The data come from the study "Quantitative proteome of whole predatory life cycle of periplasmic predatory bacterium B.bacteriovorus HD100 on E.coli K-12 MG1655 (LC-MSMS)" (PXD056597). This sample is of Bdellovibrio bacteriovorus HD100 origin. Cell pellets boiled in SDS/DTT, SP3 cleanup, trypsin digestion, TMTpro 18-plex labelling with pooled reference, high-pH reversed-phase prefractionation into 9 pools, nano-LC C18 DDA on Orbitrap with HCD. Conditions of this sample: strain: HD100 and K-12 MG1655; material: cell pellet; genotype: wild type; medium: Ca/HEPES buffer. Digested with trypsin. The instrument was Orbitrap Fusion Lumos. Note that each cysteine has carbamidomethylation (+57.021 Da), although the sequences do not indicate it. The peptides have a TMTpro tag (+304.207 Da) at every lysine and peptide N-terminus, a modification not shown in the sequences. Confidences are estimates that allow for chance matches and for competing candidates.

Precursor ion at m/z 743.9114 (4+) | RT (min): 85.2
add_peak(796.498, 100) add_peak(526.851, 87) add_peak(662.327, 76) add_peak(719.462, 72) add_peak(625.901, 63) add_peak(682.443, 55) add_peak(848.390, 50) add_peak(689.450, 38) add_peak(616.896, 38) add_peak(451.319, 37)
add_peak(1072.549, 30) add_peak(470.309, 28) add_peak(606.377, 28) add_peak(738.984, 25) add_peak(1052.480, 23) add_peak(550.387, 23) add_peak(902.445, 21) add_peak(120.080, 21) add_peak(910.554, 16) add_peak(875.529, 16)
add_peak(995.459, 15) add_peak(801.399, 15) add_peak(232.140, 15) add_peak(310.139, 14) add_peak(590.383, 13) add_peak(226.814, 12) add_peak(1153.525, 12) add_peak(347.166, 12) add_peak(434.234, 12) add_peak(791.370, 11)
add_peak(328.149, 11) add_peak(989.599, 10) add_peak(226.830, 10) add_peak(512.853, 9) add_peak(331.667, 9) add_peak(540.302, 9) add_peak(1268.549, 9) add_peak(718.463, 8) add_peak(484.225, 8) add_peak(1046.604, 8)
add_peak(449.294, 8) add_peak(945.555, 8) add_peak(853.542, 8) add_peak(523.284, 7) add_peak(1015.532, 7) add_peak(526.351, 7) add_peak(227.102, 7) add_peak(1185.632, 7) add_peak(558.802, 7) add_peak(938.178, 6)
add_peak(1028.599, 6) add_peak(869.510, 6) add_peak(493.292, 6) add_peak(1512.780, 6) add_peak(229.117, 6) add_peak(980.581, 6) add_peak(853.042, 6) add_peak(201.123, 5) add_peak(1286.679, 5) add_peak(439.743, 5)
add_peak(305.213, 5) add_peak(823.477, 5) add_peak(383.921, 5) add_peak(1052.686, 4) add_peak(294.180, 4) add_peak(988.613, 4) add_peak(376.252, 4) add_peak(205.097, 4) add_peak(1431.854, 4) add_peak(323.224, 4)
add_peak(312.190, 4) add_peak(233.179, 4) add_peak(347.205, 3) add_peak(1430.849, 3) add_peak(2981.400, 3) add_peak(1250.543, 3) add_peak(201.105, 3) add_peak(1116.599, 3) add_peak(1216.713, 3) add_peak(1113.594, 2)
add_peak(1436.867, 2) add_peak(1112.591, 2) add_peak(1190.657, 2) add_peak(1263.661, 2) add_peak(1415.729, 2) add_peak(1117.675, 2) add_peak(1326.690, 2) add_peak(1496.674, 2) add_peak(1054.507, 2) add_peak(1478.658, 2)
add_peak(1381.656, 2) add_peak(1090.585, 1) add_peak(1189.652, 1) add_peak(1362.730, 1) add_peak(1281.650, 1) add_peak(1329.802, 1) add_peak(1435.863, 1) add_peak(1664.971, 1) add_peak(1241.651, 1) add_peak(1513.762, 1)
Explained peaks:
mz,ion
120.08,immonium F
201.12,int(ID-CO)
205.10,int(GF)
227.10,int(EP)
229.12,int(ID)
294.18,int(LPT-H2O)
305.21,whole tag
312.19,int(LPT)
331.67,y6^2
347.21,y3
434.23,y4
470.31,b3^2
526.85,b4^2
540.30,int(PTIID)
616.90,b6-H2O^2
625.90,b6^2
662.33,y6
682.44,b7^2
738.98,b8^2
791.37,y7
796.50,b9^2
848.39,y8
853.04,b10^2
853.54,b10^2 13C
910.55,b11^2
980.58,b13-H2O^2
995.46,y9
1052.48,y10
1052.69,b4
1153.53,y11
1250.54,y12-H2O
1268.55,y12
1478.66,y14-H2O
1496.67,y14
ID: TTKLPTIIDIDTGFGEPMSATR - 99%
PTMs: only the fixed ones
Elemental formula: C119[13C]14H220N28[15N]4O41S
Calculated mass: 2971.6186 Da
Precursor mass error: -0.7 ppm
Backbone bonds with an ion: 15 of 21
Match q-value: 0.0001
From protein: Methylisocitrate lyase (Bd2502, Q6MKA5)
Species: Bdellovibrio bacteriovorus
Stretches of unproven order: T1-K3, P5-T6, P17-M18, A20-R22